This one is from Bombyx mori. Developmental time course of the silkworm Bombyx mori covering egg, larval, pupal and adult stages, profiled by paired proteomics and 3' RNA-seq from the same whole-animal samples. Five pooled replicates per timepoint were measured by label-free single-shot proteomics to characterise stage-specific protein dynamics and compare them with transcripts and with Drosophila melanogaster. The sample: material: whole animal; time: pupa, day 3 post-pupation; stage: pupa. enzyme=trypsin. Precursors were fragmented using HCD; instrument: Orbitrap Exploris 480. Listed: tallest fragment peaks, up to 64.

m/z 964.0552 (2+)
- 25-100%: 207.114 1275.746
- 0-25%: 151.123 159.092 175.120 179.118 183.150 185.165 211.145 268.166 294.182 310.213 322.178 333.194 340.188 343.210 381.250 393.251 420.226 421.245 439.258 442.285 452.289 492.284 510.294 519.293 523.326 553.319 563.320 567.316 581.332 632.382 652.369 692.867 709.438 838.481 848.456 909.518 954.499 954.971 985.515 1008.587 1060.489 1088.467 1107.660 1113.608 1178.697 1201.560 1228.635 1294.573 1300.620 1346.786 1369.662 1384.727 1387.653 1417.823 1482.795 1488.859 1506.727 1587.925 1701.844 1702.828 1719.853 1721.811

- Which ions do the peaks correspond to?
  175.120: y1
183.150: internal PL-CO
211.145: internal PL
268.166: internal PAV
310.213: internal PLV
322.178: b3-H2O
340.188: b3
343.210: y3
381.250: internal PLVA
421.245: b4-H2O
439.258: b4
452.289: internal PLVAA
492.284: b5-H2O
510.294: b5
523.326: internal PLVAAA
563.320: b6-H2O
567.316: internal PAVVAE
581.332: b6
652.369: b7
709.438: y7
838.481: y8
909.518: y9
1008.587: y10
1107.660: y11
1178.697: y12
1275.746: y13
1346.786: y14
1417.823: y15
1488.859: y16
1587.925: y17

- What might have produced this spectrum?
  EPLVAAAPAVVAEPAVVPAR
Chance of being right: 99%

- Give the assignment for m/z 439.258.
  The signal at m/z 439.258 is annotated b4: the first 4 residues (EPLV), charge 1+.

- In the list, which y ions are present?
  y1, y3, y7, y8, y9, y10, y11, y12, y13, y14, y15, y16 and y17.

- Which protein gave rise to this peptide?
  Putative cuticle protein (BmorCPR68, C0H6R0), residues 108 to 127 (not unique: other genes encoding it, 1).